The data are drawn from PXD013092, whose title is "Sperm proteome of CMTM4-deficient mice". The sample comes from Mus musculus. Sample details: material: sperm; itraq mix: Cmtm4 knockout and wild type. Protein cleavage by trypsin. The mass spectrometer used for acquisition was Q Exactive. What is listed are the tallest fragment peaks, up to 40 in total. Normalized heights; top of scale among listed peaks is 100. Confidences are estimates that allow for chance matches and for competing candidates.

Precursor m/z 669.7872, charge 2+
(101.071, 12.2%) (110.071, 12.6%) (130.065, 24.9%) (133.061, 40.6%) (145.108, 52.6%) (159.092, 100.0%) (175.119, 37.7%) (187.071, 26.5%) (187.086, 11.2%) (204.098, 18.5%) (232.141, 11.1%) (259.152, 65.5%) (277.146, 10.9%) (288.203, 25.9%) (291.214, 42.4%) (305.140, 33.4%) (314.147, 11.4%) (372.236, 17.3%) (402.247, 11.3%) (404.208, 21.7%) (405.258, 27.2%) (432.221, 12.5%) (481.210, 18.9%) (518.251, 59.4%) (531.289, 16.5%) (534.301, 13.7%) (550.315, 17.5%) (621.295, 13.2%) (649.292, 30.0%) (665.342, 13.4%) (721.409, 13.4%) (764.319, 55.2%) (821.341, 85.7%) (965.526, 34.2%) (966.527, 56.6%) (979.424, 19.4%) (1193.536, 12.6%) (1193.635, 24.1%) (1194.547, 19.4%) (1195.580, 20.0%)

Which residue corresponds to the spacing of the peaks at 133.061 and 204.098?
The gap amounts to 71.037; the matching residue is alanine (A) at residue mass 71.037.

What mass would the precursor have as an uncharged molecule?
The calculation (m/z − 1.00728) × 2 returns 1337.560 Da.

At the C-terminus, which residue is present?
Asparagine, N.

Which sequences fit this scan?
(itraq4)-C(cam)VNMDGWQAN (prob. 99%)

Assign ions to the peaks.
  133.06 y1
  204.10 y2
  305.14 b1
  404.21 b2
  518.25 b3
  649.29 b4
  764.32 b5
  821.34 b6
  187.07 y2-NH3
  314.15 y3-H2O
  277.15 a1
  621.30 a4
  101.07 imm(Q)
  159.09 imm(W)
  145.11 tag ion